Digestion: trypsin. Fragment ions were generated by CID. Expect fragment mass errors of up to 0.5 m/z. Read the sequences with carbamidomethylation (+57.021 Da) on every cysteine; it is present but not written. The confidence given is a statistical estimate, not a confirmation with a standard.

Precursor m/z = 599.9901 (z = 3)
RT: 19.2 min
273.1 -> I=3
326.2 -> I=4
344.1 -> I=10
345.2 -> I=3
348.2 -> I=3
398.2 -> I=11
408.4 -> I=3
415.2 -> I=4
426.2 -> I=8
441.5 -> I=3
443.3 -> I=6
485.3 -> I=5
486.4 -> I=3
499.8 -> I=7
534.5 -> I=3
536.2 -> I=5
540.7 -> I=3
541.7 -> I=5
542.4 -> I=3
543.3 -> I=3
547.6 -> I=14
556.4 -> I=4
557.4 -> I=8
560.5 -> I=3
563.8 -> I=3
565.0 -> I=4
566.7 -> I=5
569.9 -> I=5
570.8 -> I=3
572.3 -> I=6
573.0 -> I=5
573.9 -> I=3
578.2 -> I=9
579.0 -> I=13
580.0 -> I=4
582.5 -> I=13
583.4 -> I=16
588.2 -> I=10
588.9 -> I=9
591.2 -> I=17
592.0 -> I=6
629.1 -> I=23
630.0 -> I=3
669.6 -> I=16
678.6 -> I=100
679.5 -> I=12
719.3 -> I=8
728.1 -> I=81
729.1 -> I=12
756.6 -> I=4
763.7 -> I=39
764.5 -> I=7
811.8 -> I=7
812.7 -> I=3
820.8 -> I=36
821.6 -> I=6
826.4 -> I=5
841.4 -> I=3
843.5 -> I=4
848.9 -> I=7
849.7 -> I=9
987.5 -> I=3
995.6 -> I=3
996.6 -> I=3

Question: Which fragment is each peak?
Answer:
273.1,b3
344.1,b4
348.2,y3
443.3,b5
542.4,b6
547.6,y16+++
572.3,y11++
629.1,y12++
669.6,y6 or y13-H2O++
678.6,y13++
728.1,y14++
763.7,y15++
820.8,y16++
843.5,y8
848.9,y17++
987.5,y10

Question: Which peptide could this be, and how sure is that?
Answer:
1. TGNAVVLRGSSSAIHSNK (near certain)

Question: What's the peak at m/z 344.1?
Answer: The m/z 344.1 peak is b4, meaning the first 4 residues (TGNA), charge 1+.

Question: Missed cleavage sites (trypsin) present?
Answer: The missed-cleavage count is 1, with no cut after R8.

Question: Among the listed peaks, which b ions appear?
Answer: b3, b4, b5 and b6.

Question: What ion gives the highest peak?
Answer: The ion observed at m/z 678.6 is y13++. It represents the last 13 residues (VLRGSSSAIHSNK), charge 2+.